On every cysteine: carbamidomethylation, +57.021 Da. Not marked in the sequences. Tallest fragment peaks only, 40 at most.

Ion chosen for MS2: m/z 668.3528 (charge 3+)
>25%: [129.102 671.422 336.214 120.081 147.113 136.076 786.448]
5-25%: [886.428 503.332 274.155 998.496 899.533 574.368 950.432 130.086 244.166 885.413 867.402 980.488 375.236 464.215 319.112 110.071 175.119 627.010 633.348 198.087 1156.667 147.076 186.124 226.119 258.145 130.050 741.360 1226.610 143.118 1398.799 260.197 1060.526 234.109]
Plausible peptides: {"[+42.0106]-W[+15.9949]VNM[+15.9949]IESGIIDPAKVTR": "90%"}
Chemical formula: C88H143N23O28S | Precursor error: +8.6 ppm | Neutral mass: 2002.037 Da
Peaks accounted for: y1 = 175.119; y3 = 375.236; y4 = 503.332; y5 = 574.368; y6 = 671.422; y6^2+ = 336.214; y7 = 786.448; y8 = 899.533; y11 = 1156.667; y13 = 1398.799; internal SGI = 258.145

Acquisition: organism=Borreliella burgdorferi. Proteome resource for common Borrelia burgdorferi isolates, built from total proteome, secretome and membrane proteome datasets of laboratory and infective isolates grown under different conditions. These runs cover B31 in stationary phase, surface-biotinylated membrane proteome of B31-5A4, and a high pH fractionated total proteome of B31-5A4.